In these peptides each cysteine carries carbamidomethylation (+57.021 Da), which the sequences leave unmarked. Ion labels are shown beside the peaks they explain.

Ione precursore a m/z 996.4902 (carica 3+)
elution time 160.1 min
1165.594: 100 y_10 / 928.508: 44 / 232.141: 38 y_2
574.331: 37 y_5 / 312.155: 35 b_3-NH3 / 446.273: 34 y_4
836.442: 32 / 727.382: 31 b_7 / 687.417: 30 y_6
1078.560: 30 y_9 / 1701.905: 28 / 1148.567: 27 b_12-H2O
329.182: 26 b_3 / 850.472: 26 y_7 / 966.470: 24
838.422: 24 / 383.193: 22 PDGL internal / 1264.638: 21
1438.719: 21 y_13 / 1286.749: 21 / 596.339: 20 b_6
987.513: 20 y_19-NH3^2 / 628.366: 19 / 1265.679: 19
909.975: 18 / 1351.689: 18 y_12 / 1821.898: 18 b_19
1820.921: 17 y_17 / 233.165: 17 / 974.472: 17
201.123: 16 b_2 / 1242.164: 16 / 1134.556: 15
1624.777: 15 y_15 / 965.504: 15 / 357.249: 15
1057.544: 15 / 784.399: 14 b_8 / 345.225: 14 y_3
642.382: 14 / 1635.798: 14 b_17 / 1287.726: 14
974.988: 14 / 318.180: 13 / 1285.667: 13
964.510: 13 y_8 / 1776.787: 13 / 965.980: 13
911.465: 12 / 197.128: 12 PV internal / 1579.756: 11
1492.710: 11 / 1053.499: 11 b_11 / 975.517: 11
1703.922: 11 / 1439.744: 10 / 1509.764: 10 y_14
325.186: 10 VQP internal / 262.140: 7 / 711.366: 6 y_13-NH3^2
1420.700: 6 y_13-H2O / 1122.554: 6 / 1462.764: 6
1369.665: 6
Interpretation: TVQPVAMGPDGLPVDASSVSNNYIQTLGR as its M+1 isotope, 90%
Theoretical neutral mass: 2985.4866 Da | Matched intensity: 56% | Backbone bonds with an ion: 20 of 28 | From protein: Catenin delta-1 (CTNND1, O60716) | Position in protein: 152-180 | Neutral mass: 2986.449 Da (M+1 peak) | Stretches of unproven order: T1-V2, P4-A6, P9-G11, P13-V14, S18-V19, G28-R29

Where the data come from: The biological source of the sample is Homo sapiens. Sample details: material: cell lysate tryptic digest; method: 1D RP UHPLC-MS/MS, 240 min gradient. Digestion was done with trypsin. Note that fragmentation was by HCD.